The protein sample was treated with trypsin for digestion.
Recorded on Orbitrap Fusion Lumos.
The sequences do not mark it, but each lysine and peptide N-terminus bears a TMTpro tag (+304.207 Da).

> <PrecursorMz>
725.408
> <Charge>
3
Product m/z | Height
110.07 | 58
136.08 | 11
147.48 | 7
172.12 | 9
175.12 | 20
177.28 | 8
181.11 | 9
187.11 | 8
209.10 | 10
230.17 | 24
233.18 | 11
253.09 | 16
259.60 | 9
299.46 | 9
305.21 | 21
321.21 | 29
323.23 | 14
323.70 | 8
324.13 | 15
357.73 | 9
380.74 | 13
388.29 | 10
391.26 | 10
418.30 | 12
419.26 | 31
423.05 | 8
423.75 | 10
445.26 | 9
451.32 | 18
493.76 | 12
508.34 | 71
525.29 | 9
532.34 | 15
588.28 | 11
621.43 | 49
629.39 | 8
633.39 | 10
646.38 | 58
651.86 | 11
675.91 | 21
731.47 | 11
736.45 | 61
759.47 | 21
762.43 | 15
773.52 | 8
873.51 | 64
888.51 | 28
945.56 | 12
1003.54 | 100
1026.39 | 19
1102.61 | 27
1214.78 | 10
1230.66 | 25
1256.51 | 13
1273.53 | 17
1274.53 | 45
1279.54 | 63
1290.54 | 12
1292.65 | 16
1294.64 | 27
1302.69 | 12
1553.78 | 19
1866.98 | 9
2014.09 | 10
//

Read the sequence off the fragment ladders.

Converting the precursor at m/z 725.408 (3+) to neutral mass gives 2173.202 Da.

y series, reading in from the C-terminus, initial value water plus a proton (19.018):
y1 451.32: +432.30 = K(+304.21)
y2 508.34: +57.02 = G
y3 621.43: +113.09 = L/I
y4 736.45: +115.02 = D
y5 873.51: +137.06 = H
Subtract the last y ion from the whole peptide (MH+): 1300.70 = a gap (residues unknown)

Starting from a proton (1.007), the b series reads from the N-terminus:
b1 419.26: +418.25 = N with the terminal +304.21
b2 532.34: +113.08 = L/I
b3 646.38: +114.04 = N
b4 759.47: +113.09 = L/I
b5 888.51: +129.04 = E
b6 1003.54: +115.03 = D
b7 1102.61: +99.07 = V
b8 1230.66: +128.05 = Q
b? 1553.78: +323.12 = a gap consistent with H + W
Taking water and the last b ion from MH+ leaves 602.42 = a gap (residues unknown)

Joining the ladders at b 1230.66 and y 873.51: 71.05 = A

NLNLEDVQAHDLGK, calculated mass 2173.199 Da, is the peptide that was matched. The mass differences alone cannot distinguish L from I.

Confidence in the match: confident
Assigned peaks: 110.07 [immonium H], 181.11 [internal AH-CO], 209.10 [internal AH], 253.09 [internal HD], 305.21 [cleaved tag], 324.13 [internal AHD], 391.26 [a1], 419.26 [b1], 451.32 [y1], 508.34 [y2], 532.34 [b2], 621.43 [y3], 646.38 [b3], 731.47 [a4], 736.45 [y4], 759.47 [b4], 873.51 [y5], 888.51 [b5], 1003.54 [b6], 1102.61 [b7], 1230.66 [b8], 1553.78 [b11]